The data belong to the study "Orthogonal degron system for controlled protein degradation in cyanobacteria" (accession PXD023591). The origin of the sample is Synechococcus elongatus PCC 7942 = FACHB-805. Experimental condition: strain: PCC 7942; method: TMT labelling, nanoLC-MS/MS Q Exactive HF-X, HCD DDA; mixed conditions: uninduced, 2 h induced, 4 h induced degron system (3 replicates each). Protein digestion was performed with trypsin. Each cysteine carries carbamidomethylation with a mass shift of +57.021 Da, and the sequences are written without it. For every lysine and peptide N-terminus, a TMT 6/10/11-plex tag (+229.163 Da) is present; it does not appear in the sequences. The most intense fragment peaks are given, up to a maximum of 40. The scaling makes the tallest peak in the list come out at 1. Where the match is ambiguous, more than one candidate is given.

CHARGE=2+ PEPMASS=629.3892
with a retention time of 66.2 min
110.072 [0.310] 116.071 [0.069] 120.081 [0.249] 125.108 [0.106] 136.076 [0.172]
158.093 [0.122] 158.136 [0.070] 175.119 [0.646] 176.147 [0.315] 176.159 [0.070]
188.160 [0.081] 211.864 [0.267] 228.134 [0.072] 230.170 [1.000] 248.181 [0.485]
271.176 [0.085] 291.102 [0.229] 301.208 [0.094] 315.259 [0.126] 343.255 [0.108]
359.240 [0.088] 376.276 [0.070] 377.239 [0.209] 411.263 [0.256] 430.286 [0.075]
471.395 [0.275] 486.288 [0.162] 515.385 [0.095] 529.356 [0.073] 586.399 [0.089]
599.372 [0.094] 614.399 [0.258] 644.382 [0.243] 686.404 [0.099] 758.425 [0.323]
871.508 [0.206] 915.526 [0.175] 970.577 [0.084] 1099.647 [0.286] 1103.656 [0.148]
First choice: LSVDNLVLR
Estimated confidence: 0.99
Molecular formula: C53[13C]4H101N14[15N]O16; Calculated monoisotopic mass: 1256.7655 Da; Mass error: -1.3 ppm; Share of listed intensity explained: 44%; Stretches of unproven order: none
Fragment ions:
110.072 [0.310][none] 116.071 [0.069][none] 120.081 [0.249][none] 125.108 [0.106][none] 136.076 [0.172][none]
158.093 [0.122][y1-NH3] 158.136 [0.070][none] 175.119 [0.646][y1] 176.147 [0.315][none] 176.159 [0.070][none]
188.160 [0.081][none] 211.864 [0.267][none] 228.134 [0.072][none] 230.170 [1.000][intact tag] 248.181 [0.485][none]
271.176 [0.085][y2-NH3] 291.102 [0.229][none] 301.208 [0.094][none] 315.259 [0.126][a1] 343.255 [0.108][b1]
359.240 [0.088][none] 376.276 [0.070][none] 377.239 [0.209][none] 411.263 [0.256][none] 430.286 [0.075][b2]
471.395 [0.275][none] 486.288 [0.162][none] 515.385 [0.095][none] 529.356 [0.073][b3] 586.399 [0.089][none]
599.372 [0.094][none] 614.399 [0.258][y5] 644.382 [0.243][b4] 686.404 [0.099][none] 758.425 [0.323][b5]
871.508 [0.206][b6] 915.526 [0.175][y8] 970.577 [0.084][b7] 1099.647 [0.286][none] 1103.656 [0.148][none]
Likely also present: AQGLSVGGSLVEEDKLDLAR (4+, m/z 629.61): 359.24: y3; 486.29: b3; 599.37: b4; 686.40: b5